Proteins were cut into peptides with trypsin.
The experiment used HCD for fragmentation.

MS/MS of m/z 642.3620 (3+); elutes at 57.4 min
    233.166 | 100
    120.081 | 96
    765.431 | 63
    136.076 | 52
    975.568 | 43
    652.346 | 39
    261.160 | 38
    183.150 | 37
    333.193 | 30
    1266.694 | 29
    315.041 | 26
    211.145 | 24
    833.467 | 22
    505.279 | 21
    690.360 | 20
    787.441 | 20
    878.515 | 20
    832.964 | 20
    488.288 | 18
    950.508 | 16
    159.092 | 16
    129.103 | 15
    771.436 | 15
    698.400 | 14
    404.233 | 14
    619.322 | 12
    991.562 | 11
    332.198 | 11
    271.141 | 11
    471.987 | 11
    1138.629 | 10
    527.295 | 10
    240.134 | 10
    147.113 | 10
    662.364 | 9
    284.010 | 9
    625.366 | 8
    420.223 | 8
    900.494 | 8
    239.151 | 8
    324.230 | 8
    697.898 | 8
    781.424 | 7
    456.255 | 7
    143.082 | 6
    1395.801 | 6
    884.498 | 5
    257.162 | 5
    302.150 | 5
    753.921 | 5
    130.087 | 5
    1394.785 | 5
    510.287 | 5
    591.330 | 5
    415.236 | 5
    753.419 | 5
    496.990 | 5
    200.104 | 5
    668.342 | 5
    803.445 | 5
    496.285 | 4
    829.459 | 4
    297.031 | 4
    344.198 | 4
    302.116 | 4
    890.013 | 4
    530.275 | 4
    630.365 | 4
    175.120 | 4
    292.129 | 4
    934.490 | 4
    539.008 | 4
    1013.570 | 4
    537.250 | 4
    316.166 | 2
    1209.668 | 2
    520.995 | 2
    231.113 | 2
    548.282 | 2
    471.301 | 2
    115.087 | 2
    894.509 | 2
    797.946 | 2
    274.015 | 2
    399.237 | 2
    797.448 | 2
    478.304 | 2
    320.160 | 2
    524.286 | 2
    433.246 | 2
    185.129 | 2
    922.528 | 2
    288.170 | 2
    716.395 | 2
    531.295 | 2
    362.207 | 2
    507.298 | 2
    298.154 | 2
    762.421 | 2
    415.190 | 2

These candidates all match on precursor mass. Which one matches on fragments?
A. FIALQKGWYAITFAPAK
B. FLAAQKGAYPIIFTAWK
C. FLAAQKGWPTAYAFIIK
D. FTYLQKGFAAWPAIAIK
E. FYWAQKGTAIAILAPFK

B: FLAAQKGAYPIIFTAWK. Matched b and y ions per candidate: 5 for A, 22 for B, 11 for C, 2 for D and 2 for E.

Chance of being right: 0.99
Interpreted peaks: [(147.113, "y(1)"), (333.193, "y(2)"), (404.233, "y(3)"), (505.279, "y(4)"), (652.346, "y(5)"), (765.431, "y(6)"), (878.515, "y(7)"), (975.568, "y(8)"), (488.288, "y(8) 2+"), (1138.629, "y(9)"), (1209.668, "y(10)"), (1266.694, "y(11)"), (1394.785, "y(12)"), (697.898, "y(12) 2+"), (797.448, "y(14) 2+"), (832.964, "y(15) 2+"), (261.160, "b(2)"), (332.198, "b(3)"), (531.295, "b(5)"), (787.441, "b(8)"), (950.508, "b(9)"), (524.286, "b(10) 2+"), (129.103, "y(1)-H2O"), (130.087, "y(1)-NH3"), (316.166, "y(2)-NH3"), (753.419, "y(13)-NH3 2+"), (698.400, "b(7)-H2O"), (233.166, "a(2)"), (115.087, "AA-CO internal"), (143.082, "AA internal"), (183.150, "PI-CO internal"), (185.129, "LA internal"), (200.104, "AQ internal"), (211.145, "PI internal"), (257.162, "QK internal"), (271.141, "AAQ internal"), (292.129, "GAY internal"), (302.150, "FTA-H2O internal"), (320.160, "FTA internal"), (324.230, "PII internal"), (344.198, "IFT-H2O internal"), (362.207, "IFT internal"), (399.237, "AAQK internal"), (420.223, "KGAY internal"), (433.246, "IFTA internal"), (471.301, "PIIF internal"), (120.081, "immonium F"), (136.076, "immonium Y"), (159.092, "immonium W"), (753.921, "y(13)-NH3 2+ M+1"), (797.946, "y(14) 2+ M+1"), (833.467, "y(15) 2+ M+1")]